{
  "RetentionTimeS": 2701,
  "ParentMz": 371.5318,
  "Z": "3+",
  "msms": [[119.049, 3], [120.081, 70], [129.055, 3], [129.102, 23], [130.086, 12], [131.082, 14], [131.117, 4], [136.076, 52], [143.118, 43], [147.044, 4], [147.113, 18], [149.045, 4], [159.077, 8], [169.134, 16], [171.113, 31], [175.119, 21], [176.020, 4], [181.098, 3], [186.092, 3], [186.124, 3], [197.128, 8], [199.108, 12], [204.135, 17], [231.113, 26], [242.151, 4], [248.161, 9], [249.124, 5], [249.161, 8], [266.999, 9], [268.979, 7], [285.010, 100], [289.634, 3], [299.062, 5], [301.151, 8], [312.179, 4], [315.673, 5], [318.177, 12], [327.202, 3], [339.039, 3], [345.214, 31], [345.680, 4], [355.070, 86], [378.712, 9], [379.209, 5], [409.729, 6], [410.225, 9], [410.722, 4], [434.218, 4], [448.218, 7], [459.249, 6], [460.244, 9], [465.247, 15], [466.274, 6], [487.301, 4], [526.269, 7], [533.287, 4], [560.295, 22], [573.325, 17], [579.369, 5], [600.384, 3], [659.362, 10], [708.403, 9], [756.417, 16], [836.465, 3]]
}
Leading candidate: ASPTPVTFHR
Estimated confidence: very high, 99%
Modified residues: none; Calculated monoisotopic mass: 1111.5774 Da; Matched intensity: 20%; Bonds covered: 7 of 9; Precursor neutral mass: 1111.574 Da; Residues whose order the peaks leave open: A1-S2, P3-T4
Fragment ions:
m/z 175.119: y1
m/z 312.179: y2
m/z 459.249: y3
m/z 560.295: y4
m/z 659.362: y5
m/z 756.417: y6
m/z 378.712: y6(2+)
m/z 159.077: b2
m/z 131.082: a2
m/z 120.081: Imm-F

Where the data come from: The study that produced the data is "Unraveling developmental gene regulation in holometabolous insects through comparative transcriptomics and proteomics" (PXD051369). The sample was sourced from Bombyx mori. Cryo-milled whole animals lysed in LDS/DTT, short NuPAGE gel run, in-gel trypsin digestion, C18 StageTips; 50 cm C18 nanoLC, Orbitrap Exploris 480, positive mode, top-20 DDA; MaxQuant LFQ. Sample details: material: whole animal; time: egg, freshly laid (white); stage: egg. Protease: trypsin. MS/MS on Orbitrap Exploris 480, fragmentation by HCD.